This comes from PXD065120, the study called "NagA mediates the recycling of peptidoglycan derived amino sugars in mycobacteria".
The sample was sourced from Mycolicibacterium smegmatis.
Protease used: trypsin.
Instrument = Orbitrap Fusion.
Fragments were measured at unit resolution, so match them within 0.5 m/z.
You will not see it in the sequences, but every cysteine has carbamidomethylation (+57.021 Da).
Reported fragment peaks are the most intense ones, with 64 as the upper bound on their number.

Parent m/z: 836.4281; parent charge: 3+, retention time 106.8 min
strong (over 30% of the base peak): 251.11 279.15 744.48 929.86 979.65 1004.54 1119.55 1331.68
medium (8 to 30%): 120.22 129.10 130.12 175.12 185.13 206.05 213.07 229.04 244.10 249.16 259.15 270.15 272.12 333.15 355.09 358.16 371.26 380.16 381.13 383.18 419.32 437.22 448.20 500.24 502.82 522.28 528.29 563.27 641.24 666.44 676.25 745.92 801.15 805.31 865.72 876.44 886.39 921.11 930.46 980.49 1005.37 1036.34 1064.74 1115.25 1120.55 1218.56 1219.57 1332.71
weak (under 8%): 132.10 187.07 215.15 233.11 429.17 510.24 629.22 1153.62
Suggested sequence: MFTGIVEELGVLVDKAELDDSAR 99%
Molecular formula: C109H179N27O38S; Share of listed intensity explained: 69%; Bond coverage: 19 of 22; From protein: Riboflavin synthase (ribE, A0QWU9); Protein positions: 1-23; Protein's organism: Mycolicibacterium smegmatis; Precursor neutral mass: 2506.262 Da
Peak annotations: imm(F) (120.22), y(1) (175.12), a(2) (251.11), b(2) (279.15), y(3) (333.15), b(3) (380.16), b(4) (437.22), y(4) (448.20), y(9) 2+ (502.82), a(5) (522.28), y(5) (563.27), y(12) 2+ (666.44), y(6) (676.25), y(14) 2+ (744.48), y(15) 2+ (801.15), y(7) (805.31), y(16) 2+ (865.72), y(8) (876.44), y(17)-H2O 2+ (921.11), y(17) 2+ (929.86), y(18) 2+ (979.65), y(9) (1004.54), y(9) iso1 (1005.37), y(19) 2+ (1036.34), y(20) 2+ (1064.74), y(21) 2+ (1115.25), y(10) (1119.55), y(10) iso1 (1120.55), y(11) (1218.56), y(11) iso1 (1219.57), y(12) (1331.68), y(12) iso1 (1332.71)